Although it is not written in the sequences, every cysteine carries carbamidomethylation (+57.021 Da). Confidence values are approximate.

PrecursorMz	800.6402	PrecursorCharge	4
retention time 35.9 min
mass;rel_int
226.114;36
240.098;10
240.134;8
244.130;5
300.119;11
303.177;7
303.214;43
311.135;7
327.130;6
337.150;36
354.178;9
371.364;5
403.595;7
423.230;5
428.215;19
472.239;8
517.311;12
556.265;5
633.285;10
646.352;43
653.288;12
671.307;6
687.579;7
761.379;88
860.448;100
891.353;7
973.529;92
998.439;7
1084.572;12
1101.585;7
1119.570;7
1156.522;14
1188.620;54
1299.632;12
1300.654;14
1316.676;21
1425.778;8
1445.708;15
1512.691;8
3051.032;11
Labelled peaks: y2 +RK (303.214); y4 +VD (517.311); y5 +E (646.352); y6 +D (761.379); y7 +V (860.448); y8 +L (973.529); y9 +Q (1101.585); y10 +S (1188.620); y11 +Q (1316.676); y12 +E (1445.708); b5 (556.265); b6 +D (671.307); y9-NH3 (1084.572); b3-H2O (354.178); b6-H2O (653.288); int. DK (244.130); int. PSD (300.119); int. KPSD (428.215)
What it could be: {"ENKPSDKPNTEEVNTAEQSQLVDEVDRK": 0.90}
Mods: none
Formula: C131H215N39O54
Precursor mass error: +1.3 ppm
Intensity explained: 70%
Bond coverage: 12 of 27
From protein: Putative leucine-rich repeat-containing protein (G4VF95)
Precursor neutral mass: 3198.532 Da

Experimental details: Material from Schistosoma mansoni was analysed. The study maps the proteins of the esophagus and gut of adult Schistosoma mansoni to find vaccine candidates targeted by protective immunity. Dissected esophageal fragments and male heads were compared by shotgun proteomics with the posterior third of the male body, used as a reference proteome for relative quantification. Recorded for this sample: material: esophageal fragment; time: adult, 45 days after mouse infection. Digestion was done with trypsin.